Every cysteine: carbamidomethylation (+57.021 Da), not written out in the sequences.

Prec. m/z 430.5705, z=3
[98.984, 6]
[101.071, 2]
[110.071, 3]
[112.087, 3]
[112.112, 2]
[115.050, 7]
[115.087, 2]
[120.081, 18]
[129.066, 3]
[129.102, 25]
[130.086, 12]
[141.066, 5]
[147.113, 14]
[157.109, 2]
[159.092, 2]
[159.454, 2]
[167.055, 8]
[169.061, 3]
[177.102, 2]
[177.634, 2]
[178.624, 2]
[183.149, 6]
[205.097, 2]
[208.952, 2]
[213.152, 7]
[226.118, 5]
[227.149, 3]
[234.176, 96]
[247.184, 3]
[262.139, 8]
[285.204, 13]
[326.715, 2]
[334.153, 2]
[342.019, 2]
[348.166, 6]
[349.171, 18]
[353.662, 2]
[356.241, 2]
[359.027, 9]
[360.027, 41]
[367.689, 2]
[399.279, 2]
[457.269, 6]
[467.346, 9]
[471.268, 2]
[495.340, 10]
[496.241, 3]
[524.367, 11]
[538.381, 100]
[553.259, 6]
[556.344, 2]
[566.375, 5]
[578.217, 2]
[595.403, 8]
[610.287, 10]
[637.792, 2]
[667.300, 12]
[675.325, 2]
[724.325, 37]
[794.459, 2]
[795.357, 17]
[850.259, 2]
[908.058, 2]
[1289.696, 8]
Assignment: RKPIAGGGGFSDK (almost certain, 99%)
PTMs: none
Error: +0.7 ppm
Explained intensity: 55%
Bonds covered: 10 of 12
From protein: CD99 antigen-like protein 2 (CD99L2, Q8TCZ2)
Residues: 136-148
Species: Homo sapiens
Neutral mass: 1288.690 Da
Assigned peaks:
538.38 a5
724.33 y8
129.10 y1-H2O
120.08 immonium F
349.17 y3
795.36 y9
147.11 y1
285.20 b2
130.09 y1-NH3
667.30 y7
495.34 b4
610.29 y6
467.35 a4
1289.70 precursor
262.14 y2
553.26 y5
566.38 b5
496.24 y4
112.09 immonium R-NH3
794.46 b9
471.27 b10++
334.15 y7++
353.66 y8-H2O++

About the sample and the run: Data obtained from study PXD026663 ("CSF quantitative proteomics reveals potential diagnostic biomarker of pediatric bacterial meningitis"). Taxon: Homo sapiens. Sample details: material: cerebrospinal fluid. Digested with trypsin. Tandem mass spectra were obtained on Q Exactive. Charge deconvolution was applied to those fragments whose charge was readable.